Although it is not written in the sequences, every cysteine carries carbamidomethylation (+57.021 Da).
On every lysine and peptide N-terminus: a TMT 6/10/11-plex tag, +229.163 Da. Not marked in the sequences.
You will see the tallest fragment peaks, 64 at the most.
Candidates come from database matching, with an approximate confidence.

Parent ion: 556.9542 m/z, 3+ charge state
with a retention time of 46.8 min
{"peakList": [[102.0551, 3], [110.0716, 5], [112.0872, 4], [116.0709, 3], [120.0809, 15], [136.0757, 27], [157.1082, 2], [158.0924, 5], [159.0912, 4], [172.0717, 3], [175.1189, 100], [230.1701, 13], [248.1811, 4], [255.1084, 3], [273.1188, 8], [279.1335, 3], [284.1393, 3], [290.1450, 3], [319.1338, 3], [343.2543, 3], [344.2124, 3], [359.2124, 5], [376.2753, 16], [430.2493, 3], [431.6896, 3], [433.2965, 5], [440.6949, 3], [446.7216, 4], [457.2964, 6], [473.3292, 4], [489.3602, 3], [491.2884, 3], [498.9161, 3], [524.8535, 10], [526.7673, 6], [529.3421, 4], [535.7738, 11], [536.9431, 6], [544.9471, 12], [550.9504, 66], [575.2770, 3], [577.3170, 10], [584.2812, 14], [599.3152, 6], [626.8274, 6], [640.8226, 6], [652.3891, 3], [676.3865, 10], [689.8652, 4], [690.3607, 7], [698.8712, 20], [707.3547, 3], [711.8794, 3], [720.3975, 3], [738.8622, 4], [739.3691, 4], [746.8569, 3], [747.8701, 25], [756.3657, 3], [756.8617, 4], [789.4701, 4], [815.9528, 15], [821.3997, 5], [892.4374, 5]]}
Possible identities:
1) EAFVLPENIVDR with a calcium ion in place of two protons (+37.947 Da) (unlocalised) [strong, 90%]
Organism: Oceanidesulfovibrio marinus
Interpreted peaks: 175.12 is y1; 290.15 is y2; 440.69 is y7²⁺; 359.21 is b1; 430.25 is b2; 577.32 is b3; 676.39 is b4; 789.47 is b5; 157.11 is y1-H2O; 158.09 is y1-NH3; 273.12 is y2-NH3; 599.32 is y5-NH3; 431.69 is y7-H2O²⁺; 550.95 is precursor-H2O³⁺; 102.06 is immonium E; 112.09 is immonium R-NH3; 120.08 is immonium F; 230.17 is intact tag

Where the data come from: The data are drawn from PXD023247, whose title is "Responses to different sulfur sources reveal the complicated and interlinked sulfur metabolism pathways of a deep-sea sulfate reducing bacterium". The analysed material came from Oceanidesulfovibrio marinus. Sample conditions: run type: fraction series; strain: CS1; material: cells. Proteins were subjected to digestion with trypsin. Spectra were recorded on Q Exactive Plus using HCD fragmentation.